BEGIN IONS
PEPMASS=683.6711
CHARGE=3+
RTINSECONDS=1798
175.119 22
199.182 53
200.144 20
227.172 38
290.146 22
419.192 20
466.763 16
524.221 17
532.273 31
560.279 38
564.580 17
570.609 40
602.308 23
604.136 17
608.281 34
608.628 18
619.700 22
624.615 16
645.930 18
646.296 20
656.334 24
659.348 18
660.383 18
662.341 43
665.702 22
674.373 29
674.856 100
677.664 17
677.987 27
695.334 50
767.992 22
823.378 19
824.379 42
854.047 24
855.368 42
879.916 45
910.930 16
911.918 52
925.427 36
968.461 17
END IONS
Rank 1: IILHM(ox)KEDQTEYLEDR (99%)
Modifications: oxidation on M5
Calculated mass: 2047.9885 Da
Precursor mass error: +1.5 ppm
Matched intensity: 47%
Protein: Heat shock protein HSP90 (HSP90, A0A125YVB7)
Taxon: Toxoplasma gondii
Precursor neutral mass: 2047.991 Da
Ions assigned:
175.119  y1+
199.182  a2+
290.146  y2+
419.192  y3+
532.273  y4+
608.281  y14+++
662.341  parent-CH4SO+++
677.664  parent-H2O+++
695.334  y5+
823.378  y13-CH4SO++
824.379  y6+
855.368  y13++
879.916  y14-CH4SO++
911.918  y14++
925.427  y7+
968.461  y15++

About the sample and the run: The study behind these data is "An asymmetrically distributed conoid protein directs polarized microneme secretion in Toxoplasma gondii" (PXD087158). Origin (species): Toxoplasma gondii ME49. Experimental condition: extract: streptavidin enrichment of biotinylated proteins, in-gel tryptic digest. Proteolysis: trypsin.